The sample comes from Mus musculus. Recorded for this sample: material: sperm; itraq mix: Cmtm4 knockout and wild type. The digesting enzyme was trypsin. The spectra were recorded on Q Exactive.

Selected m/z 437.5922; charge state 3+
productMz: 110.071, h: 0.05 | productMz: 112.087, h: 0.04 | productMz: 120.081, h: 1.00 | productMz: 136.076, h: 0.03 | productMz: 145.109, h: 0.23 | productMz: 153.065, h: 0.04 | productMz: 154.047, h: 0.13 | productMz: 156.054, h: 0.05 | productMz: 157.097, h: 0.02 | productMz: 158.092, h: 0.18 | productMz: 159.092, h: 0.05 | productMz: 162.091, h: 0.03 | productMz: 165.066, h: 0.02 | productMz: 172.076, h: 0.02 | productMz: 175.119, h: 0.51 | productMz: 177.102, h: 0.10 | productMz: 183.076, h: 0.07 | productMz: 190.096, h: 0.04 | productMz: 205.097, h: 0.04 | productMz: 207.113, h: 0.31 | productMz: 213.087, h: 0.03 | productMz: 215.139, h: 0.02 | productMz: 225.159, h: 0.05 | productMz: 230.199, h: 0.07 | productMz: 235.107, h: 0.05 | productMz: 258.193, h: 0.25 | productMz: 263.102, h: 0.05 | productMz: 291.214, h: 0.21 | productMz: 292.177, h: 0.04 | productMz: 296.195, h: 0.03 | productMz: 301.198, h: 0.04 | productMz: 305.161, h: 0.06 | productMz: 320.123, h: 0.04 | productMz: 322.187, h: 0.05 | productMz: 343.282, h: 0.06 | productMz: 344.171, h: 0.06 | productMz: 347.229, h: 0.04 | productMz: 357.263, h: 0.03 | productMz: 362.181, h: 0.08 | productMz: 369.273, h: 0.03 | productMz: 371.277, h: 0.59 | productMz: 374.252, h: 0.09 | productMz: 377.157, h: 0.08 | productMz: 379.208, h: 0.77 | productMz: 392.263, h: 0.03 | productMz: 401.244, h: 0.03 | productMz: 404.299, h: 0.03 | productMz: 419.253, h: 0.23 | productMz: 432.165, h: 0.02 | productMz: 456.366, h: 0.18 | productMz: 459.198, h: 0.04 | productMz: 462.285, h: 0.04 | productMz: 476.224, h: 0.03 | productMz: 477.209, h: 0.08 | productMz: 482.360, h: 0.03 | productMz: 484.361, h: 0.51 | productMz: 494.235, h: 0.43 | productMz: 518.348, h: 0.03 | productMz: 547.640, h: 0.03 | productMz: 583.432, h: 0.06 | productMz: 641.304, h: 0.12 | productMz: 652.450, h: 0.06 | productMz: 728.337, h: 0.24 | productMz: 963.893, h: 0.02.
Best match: (+144.10)-LLLVSFDGFR - 0.99
PTMs: an iTRAQ 4-plex tag on the N-terminus
Mass error: +2.4 ppm
Matched intensity: 77%
Measured neutral mass: 1309.755 Da
Ions assigned:
- y1, 175.119
- y2, 322.187
- y3, 379.208
- y4, 494.235
- y5, 641.304
- y6, 728.337
- b1, 258.193
- b2, 371.277
- b3, 484.361
- b4, 583.432
- y1-17, 158.092
- y2-17, 305.161
- y3-17, 362.181
- y4-18, 476.224
- y4-17, 477.209
- b5-18, 652.450
- a1, 230.199
- a2, 343.282
- a3, 456.366
- GF-28 internal, 177.102
- GF internal, 205.097
- SF-28 internal, 207.113
- SF internal, 235.107
- FD internal, 263.102
- FDG internal, 320.123
- R-17 immonium, 112.087
- F immonium, 120.081
- intact tag, 145.109